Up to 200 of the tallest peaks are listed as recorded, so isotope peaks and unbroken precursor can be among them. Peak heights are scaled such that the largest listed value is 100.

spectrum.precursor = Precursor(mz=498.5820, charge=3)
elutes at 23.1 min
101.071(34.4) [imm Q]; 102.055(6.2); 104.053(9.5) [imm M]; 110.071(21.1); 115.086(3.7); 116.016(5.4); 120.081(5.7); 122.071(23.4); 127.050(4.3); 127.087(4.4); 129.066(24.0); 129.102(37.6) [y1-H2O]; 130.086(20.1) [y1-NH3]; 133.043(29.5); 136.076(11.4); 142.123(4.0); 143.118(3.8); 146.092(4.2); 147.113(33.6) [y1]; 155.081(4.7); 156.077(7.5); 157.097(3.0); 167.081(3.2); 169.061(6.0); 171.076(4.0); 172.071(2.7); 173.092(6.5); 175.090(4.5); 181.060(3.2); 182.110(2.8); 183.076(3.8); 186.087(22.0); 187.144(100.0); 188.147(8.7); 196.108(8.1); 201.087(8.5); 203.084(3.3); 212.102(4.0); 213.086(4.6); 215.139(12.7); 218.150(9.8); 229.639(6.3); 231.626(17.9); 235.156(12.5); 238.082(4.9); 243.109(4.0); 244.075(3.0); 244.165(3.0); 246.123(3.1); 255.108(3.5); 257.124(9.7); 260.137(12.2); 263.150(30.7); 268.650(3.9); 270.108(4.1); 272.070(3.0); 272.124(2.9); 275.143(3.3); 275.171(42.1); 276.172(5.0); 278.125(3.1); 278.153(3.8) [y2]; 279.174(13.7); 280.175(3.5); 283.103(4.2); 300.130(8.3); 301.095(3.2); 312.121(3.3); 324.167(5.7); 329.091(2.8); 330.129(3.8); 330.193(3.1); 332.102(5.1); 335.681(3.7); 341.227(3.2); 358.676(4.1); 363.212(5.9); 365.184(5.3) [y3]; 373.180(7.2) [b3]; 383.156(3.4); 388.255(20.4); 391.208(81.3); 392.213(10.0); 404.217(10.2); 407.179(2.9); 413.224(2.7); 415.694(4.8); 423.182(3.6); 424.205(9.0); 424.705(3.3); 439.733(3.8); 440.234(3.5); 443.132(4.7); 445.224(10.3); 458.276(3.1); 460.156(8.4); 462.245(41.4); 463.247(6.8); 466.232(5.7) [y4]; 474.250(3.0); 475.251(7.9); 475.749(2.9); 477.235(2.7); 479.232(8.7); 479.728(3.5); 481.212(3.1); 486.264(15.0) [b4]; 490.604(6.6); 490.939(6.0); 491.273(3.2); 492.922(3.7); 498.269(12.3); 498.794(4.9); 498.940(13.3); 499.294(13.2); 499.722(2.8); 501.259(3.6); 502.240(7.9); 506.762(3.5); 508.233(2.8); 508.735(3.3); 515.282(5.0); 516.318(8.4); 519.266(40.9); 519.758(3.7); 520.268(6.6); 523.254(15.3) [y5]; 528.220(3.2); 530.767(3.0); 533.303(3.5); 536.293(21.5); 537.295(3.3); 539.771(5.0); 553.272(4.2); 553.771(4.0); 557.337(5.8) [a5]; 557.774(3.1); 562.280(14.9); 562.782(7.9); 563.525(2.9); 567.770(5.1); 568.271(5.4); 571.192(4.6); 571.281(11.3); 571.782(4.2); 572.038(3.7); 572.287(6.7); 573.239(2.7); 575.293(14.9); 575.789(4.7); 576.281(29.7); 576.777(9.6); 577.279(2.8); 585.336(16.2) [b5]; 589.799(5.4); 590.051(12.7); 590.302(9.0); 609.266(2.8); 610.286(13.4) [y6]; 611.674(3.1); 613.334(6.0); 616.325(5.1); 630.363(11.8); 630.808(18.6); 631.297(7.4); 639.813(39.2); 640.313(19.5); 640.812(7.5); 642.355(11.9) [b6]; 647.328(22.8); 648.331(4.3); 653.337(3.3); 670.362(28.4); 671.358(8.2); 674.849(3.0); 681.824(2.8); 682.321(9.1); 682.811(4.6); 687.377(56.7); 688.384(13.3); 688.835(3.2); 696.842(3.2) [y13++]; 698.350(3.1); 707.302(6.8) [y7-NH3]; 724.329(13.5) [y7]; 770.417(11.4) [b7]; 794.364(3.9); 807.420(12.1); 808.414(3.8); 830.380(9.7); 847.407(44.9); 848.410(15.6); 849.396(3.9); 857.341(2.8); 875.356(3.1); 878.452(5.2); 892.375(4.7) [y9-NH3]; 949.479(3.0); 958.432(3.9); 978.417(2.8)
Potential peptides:
  TDRIVGQNSGTSMK (0.90)
Modified residues: none
Elemental formula: C59H104N20O23S
Calculated monoisotopic mass: 1492.7304 Da
Precursor mass error: -4.2 ppm
Intensity explained: 14%
Backbone bonds with an ion: 12 of 13
From protein: Threonine synthase-like 1 (THNSL1, Q8IYQ7)
Measured neutral mass: 1492.724 Da
Order taken from the database: D2-R3

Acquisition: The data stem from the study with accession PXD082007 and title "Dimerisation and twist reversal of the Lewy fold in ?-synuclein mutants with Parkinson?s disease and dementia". The sample was taken from Homo sapiens. Experimental condition: material: brain; extract: sarkosyl-insoluble fraction; method: label-free LC-MS/MS, Q Exactive Plus. Protease for the digest: trypsin. Fragmentation | HCD.